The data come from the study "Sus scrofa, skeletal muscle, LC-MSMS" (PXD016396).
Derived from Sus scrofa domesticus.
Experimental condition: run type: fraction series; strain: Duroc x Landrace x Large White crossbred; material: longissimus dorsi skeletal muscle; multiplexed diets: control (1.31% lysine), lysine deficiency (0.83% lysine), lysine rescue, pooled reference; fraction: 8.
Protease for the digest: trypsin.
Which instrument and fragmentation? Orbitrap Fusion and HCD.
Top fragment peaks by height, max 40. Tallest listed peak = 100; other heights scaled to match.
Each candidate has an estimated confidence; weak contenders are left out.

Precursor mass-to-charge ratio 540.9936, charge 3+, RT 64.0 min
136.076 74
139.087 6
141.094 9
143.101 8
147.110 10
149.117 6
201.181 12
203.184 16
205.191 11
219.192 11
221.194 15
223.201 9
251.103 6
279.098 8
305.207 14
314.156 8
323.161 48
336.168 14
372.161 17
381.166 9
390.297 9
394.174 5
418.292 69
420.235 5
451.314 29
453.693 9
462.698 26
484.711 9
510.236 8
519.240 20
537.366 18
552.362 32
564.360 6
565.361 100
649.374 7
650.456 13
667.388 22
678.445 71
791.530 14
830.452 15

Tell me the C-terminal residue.
Lysine, written K.

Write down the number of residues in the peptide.
8 residues long.

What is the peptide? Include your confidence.
[+304.2054]-LFLIYDTK[+304.2054] (high)

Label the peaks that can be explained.
136.076 -> Y immonium, 251.103 -> YD-28 internal, 279.098 -> YD internal, 390.297 -> a1, 418.292 -> b1, 451.314 -> y1, 537.366 -> a2, 552.362 -> y2, 565.361 -> b2, 649.374 -> y3-18, 650.456 -> a3, 667.388 -> y3, 678.445 -> b3, 791.530 -> b4, 830.452 -> y4